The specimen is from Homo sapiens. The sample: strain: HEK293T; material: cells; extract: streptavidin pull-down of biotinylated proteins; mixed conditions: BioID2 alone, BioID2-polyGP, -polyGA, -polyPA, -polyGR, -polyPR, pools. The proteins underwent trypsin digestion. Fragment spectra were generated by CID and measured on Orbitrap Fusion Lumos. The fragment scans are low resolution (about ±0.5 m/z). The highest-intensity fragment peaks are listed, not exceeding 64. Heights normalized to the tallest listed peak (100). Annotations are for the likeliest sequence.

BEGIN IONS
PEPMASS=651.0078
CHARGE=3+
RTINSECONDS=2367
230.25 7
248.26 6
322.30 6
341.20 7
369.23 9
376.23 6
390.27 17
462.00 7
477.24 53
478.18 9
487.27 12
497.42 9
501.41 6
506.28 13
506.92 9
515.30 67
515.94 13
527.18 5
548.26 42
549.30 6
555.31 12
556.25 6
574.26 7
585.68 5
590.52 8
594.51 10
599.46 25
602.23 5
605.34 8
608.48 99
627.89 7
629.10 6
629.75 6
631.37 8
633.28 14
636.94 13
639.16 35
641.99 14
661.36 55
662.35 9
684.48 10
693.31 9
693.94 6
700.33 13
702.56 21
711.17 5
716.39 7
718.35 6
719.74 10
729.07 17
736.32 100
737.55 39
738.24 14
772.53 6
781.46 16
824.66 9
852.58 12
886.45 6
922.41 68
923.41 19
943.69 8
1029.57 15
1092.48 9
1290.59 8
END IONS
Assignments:
y3 +SQR 390.27
y4 +S 477.24
y5 +A 548.26
y7 +ST 736.32
y8 +W 922.41
y8++ 462.00
y10 +GL 1092.48
y12 +PT 1290.59
y13++ +K(+229.16) 824.66
b4 661.36
b8 1029.57
b8++ 515.30
b9++ +W 608.48
b11++ +ST 702.56
b12++ +A 738.24
b13++ +S 781.46
y6-H2O 631.37
y7-H2O 718.35
y12-H2O++ 636.94
b8-H2O++ 506.28
b9-H2O++ 599.46
b11-H2O++ 693.31
b12-H2O++ 729.07
b13-H2O++ 772.53
y4 iso1 478.18
y5 iso1 549.30
b4 iso1 662.35
y8 iso1 923.41
Ranking: {"SSEK(+229.16)PTGLWSTASSQR": 0.99}
Modifications: a TMT 6/10/11-plex tag on K4 | Elemental formula: C80[13C]4H136N23[15N]O29 | Theoretical neutral mass: 1950.0010 Da | Mass error: +0.3 ppm | Intensity explained: 68% | Cleavages seen: 8 of 15 | Protein: LIM domain-containing protein 1 (LIMD1, Q9UGP4) | Residues: 255-270 | Protein's organism: Homo sapiens | Precursor neutral mass: 1950.002 Da